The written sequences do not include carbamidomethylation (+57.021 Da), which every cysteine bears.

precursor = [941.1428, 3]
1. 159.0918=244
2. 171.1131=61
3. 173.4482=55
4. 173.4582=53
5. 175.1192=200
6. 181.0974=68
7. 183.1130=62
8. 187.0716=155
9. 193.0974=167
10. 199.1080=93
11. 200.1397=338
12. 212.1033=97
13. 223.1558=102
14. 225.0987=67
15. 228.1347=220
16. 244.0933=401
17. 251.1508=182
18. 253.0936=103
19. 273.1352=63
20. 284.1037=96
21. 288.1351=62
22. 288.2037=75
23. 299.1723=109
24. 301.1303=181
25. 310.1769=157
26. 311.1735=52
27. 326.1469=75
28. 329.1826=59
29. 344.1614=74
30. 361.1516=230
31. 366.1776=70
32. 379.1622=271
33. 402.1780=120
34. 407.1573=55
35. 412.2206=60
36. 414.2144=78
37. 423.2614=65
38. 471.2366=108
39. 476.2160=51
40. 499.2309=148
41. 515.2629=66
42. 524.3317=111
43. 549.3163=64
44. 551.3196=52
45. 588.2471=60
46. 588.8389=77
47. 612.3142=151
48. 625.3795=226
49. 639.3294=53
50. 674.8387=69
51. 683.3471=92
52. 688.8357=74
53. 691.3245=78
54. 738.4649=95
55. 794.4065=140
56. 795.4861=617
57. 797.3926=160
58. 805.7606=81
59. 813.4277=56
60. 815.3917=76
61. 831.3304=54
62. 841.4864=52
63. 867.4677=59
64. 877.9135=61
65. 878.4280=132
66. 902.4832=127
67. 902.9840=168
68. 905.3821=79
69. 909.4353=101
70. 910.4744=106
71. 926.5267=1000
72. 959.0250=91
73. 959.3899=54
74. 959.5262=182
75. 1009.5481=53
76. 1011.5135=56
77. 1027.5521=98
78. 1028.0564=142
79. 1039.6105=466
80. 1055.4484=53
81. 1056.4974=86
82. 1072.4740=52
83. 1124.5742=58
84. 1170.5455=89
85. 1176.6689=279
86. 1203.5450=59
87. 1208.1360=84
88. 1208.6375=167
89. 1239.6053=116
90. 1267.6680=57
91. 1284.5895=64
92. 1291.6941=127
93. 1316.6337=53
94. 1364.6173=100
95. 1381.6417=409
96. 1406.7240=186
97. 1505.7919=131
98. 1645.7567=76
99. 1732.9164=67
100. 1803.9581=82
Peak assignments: {"y1+": 175.1192, "b2+": 187.0716, "b3+": 244.0933, "y2+": 288.2037, "internal LAN": 299.1723, "internal DHL": 366.1776, "a4+": 379.1622, "internal TYH": 402.1780, "b4+": 407.1573, "internal YHL": 414.2144, "internal PTYH": 499.2309, "internal TYHL": 515.2629, "y4+": 524.3317, "y10++": 588.8389, "internal PTYHL": 612.3142, "y5+": 625.3795, "y6+": 738.4649, "y7+": 795.4861, "y16++": 902.4832, "y16++ isotope": 902.9840, "b8+": 905.3821, "y8+": 926.5267, "y17++": 959.0250, "y17++ isotope": 959.5262, "y18++": 1027.5521, "y18++ isotope": 1028.0564, "y9+": 1039.6105, "y10+": 1176.6689, "b11+": 1203.5450, "y21++": 1208.1360, "y21++ isotope": 1208.6375, "y11+": 1291.6941, "b12+": 1316.6337, "y12+": 1406.7240, "y13+": 1505.7919, "b15+": 1645.7567, "y15+": 1732.9164, "y16+": 1803.9581}
Proposed sequence: ADGYPTYHLANIVDDHLMGITHVIR
Estimated probability: 99%
Calculated monoisotopic mass: 2820.4017 Da
Error: +1.7 ppm
Explained intensity: 52%
Bonds covered: 20 of 24
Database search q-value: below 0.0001
Protein match: Glutamate--tRNA ligase (gltX, Q8RDZ8)
Location: 194-218

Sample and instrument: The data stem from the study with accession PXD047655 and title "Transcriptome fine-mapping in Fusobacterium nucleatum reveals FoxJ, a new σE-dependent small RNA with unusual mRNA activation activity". The specimen is from Fusobacterium nucleatum subsp. nucleatum ATCC 23726. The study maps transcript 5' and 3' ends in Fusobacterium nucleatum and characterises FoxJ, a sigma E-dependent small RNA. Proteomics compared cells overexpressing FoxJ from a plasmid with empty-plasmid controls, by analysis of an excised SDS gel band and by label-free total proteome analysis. Experimental condition: strain: ATCC 23726; material: cells; genome: NZ_CP028109.1. The protease here was trypsin. Tandem mass spectra were obtained on Orbitrap Fusion by means of HCD fragmentation.